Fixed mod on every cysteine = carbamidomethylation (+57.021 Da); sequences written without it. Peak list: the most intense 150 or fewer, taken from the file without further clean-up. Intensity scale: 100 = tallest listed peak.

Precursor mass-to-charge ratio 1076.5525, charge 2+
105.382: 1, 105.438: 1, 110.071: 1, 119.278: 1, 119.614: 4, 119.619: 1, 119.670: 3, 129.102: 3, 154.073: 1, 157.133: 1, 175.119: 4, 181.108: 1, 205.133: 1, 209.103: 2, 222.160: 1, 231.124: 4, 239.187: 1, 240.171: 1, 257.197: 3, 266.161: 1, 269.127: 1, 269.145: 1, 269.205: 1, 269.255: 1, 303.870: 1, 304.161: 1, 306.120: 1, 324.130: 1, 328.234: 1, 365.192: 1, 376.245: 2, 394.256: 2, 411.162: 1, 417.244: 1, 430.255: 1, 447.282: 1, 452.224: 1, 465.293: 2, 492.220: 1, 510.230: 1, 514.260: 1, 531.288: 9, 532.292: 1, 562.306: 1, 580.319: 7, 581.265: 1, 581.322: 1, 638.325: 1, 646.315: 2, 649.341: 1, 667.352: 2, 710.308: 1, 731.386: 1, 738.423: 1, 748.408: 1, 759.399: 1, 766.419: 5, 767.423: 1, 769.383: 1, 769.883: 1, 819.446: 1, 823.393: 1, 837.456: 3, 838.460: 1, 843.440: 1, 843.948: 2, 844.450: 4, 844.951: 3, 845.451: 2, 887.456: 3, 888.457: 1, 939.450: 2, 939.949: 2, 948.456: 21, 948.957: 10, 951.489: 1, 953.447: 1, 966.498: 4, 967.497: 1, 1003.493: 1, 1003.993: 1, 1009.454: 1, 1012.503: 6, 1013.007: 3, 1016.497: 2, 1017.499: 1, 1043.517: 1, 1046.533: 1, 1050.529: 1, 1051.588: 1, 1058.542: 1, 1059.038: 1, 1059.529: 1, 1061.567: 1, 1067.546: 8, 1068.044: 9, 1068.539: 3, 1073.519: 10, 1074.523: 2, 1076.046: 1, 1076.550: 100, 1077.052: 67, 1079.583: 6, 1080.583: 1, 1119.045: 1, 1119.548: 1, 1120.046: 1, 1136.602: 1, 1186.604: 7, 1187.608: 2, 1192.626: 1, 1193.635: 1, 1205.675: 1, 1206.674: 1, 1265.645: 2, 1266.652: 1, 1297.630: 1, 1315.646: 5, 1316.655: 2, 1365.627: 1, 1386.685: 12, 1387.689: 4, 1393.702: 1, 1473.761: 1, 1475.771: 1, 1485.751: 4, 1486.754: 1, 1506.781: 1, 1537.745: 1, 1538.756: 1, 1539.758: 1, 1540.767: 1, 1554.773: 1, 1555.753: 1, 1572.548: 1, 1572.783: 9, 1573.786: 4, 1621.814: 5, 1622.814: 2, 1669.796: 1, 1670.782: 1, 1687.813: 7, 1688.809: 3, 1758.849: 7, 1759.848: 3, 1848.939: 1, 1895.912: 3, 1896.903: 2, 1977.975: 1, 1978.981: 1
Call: KKHADSVAELGEQIDNLQ[Deamidated]R (high, 99%)
Theoretical neutral mass: 2151.0920 Da; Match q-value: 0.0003; Observed mass: 2151.090 Da; Residues the ladder does not order: none
Fragment ions: 1076.55: prec^2; 1077.05: prec^2+i; 948.46: y17^2; 1386.69: y12; 948.96: y17^2+i; 1073.52: y9; 531.29: y4; 1572.78: y14; 1068.04: prec-18^2+i; 1067.55: prec-18^2; 1758.85: y16; 580.32: b5; 1186.60: y10; 1687.81: y15; 1012.50: y18^2; 1079.58: b10; 1315.65: y11; 766.42: b7; 1621.81: b15; 1387.69: y12+i; 966.50: b9; 175.12: y1; 1573.79: y14+i; 1485.75: y13; 257.20: b2; 1759.85: y16+i; 1068.54: prec-18^2+2i; 837.46: b8; 1013.01: y18^2+i; 1895.91: y17; 1688.81: y15+i; 887.46: y7; 394.26: b3; 646.32: y5; 465.29: b4; 376.25: b3-18; 209.10: int. HA; 939.45: y17-18^2; 1187.61: y10+i; 667.35: b6; 1074.52: y9+i; 1316.66: y11+i; 1016.50: y8; 939.95: y17-18^2+i; 1622.81: b15+i; 1265.65: b12; 1896.90: y17+i; 324.13: int. HAD; 748.41: b7-18; 110.07: imm(H); 767.42: b7+i; 1486.75: y13+i; 759.40: y6; 1080.58: b10+i; 1506.78: b14; 967.50: b9+i; 1977.98: b18; 532.29: y4+i; 1136.60: b11; 304.16: y2; 738.42: a7; 1393.70: b13; 838.46: b8+i; 452.22: int. KHAD; 1978.98: b18+i; 581.32: b5+i; 1266.65: b12+i; 447.28: b4-18; 1003.99: y18-17^2; 1555.75: y14-17; 649.34: b6-18; 1670.78: y15-17; 1017.50: y8+i; 888.46: y7+i; 1051.59: a10; 819.45: b8-18; 1003.49: y18-18^2; 1297.63: y11-18; 1061.57: b10-18; 1669.80: y15-18; 240.17: b2-17; 514.26: y4-17; 417.24: y3; 266.16: int. KH; 562.31: b5-18; 181.11: int. HA-28; 1848.94: b17; 1554.77: y14-18; 239.19: b2-18; 411.16: int. HADS

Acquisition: The sample material stems from Homo sapiens. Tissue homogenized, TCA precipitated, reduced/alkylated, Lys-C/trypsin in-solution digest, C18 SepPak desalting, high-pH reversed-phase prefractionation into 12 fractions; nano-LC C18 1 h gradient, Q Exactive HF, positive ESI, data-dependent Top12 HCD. Sample details: material: right atrium biopsy; clinical group: mitral valve regurgitation; fraction: 10. Digest: trypsin. Fragmentation used: HCD.